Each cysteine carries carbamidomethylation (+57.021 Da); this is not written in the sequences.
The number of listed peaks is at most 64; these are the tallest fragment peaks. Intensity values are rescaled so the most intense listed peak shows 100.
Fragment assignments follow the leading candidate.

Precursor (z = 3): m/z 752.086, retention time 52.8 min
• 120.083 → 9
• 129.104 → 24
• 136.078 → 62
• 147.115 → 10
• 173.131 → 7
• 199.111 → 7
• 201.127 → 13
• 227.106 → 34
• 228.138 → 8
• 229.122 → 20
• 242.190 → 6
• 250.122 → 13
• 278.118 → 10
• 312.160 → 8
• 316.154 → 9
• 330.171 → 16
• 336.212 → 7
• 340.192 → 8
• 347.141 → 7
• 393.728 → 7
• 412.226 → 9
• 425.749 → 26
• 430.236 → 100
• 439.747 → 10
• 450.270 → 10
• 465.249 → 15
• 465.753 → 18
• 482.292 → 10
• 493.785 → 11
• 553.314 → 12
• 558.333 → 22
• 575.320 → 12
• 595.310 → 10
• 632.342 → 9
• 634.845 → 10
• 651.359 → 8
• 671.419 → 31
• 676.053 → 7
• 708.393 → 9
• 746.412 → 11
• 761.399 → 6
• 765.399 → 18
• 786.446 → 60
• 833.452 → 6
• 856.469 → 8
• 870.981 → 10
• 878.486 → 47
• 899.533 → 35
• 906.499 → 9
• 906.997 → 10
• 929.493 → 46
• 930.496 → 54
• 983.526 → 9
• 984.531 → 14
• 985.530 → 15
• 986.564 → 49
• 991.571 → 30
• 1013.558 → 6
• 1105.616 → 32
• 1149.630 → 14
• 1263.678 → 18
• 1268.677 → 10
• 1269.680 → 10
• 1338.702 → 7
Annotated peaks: 147.115 is y1 +K; 430.236 is y4 +PGE; 558.333 is y5 +K; 671.419 is y6 +L; 336.212 is y6^2; 786.446 is y7 +D; 393.728 is y7^2; 899.533 is y8 +I; 450.270 is y8^2; 986.564 is y9 +S; 493.785 is y9^2; 1149.630 is y10 +Y; 575.320 is y10^2; 1263.678 is y11 +N; 632.342 is y11^2; 870.981 is y15^2; 906.499 is y16^2 +A; 1013.558 is y18^2 +TL; 229.122 is b2 +LD; 330.171 is b3 +T; 651.359 is b6 +LAH; 765.399 is b7 +N; 878.486 is b8 +L; 439.747 is b8^2; 991.571 is b9 +I; 1105.616 is b10 +N; 553.314 is b10^2; 1268.677 is b11 +Y; 634.845 is b11^2; 129.104 is y1-18; 316.154 is y3-17; 412.226 is y4-18; 312.160 is b3-18; 201.127 is a2; 746.412 is precursor-17^3; 228.138 is int NL; 242.190 is int LK; 250.122 is int NY-28; 278.118 is int NY; 136.078 is imm Y; 906.997 is y16^2+i; 1269.680 is b11+i
ID: LDTLAHNLINYSIDLKPGEK [very high, 99%]
Theoretical neutral mass: 2253.2005 Da | Explained intensity: 72% | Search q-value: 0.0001 | Neutral mass: 2253.236 Da | Order not fixed by the main ion series: L1-D2, P17-E19

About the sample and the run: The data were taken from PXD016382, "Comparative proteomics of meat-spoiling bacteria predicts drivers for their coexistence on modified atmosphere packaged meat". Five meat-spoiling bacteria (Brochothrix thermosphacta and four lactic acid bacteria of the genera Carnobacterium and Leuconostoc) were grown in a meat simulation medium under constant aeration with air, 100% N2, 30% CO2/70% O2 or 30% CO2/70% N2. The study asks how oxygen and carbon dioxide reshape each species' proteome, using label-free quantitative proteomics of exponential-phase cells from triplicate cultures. Proteins were cut into peptides with trypsin. Measured on Q Exactive HF-X (HCD).